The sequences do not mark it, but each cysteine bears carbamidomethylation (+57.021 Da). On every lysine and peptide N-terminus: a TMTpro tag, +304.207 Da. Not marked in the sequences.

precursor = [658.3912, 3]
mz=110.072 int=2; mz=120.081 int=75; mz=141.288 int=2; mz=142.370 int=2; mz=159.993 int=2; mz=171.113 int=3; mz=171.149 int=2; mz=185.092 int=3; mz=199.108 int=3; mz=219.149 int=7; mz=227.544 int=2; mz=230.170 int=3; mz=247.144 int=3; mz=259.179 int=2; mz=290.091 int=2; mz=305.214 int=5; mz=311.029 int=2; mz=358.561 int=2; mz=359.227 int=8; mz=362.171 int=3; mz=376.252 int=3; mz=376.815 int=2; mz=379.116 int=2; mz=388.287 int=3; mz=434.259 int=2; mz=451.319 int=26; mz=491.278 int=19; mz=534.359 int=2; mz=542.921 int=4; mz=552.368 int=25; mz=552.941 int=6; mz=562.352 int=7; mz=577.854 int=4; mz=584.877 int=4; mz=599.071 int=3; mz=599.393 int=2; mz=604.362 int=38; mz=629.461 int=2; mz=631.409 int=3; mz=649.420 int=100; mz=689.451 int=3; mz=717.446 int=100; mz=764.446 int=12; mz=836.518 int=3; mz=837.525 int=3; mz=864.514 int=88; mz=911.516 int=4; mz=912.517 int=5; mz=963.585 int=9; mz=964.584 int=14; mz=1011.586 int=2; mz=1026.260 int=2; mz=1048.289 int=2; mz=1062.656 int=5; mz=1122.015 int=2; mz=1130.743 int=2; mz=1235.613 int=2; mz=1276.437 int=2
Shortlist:
  ADLIFVVFDPTK (secure)
Modifications: only the fixed ones
Cleavages seen: 11 of 11
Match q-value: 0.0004
Protein match: Sarcalumenin (SRL, A0A9F2R2A7)
Neutral mass: 1972.152 Da
Annotation: {"451.32": "y1+", "552.37": "y2+", "649.42": "y3+", "764.45": "y4+", "911.52": "y5+", "376.25": "b1+", "491.28": "b2+", "604.36": "b3+", "717.45": "b4+", "864.51": "b5+", "963.59": "b6+", "1062.66": "b7+", "534.36": "y2-H2O+", "631.41": "y3-H2O+", "689.45": "a4+", "836.52": "a5+", "171.11": "internal-PT-CO", "199.11": "internal-PT", "219.15": "internal-FV-CO", "247.14": "internal-FV", "362.17": "internal-VFD", "120.08": "imm. F", "305.21": "tag ion"}

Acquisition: The sample was sourced from Python bivittatus. Conditions of this sample: material: heart ventricle tissue; mixed: pooled feeding timepoints (TMT multiplex). Digestion protease: trypsin. Analysis was carried out on Q Exactive HF-X. Where isotope peaks gave a fragment's charge, it was converted to its singly charged m/z.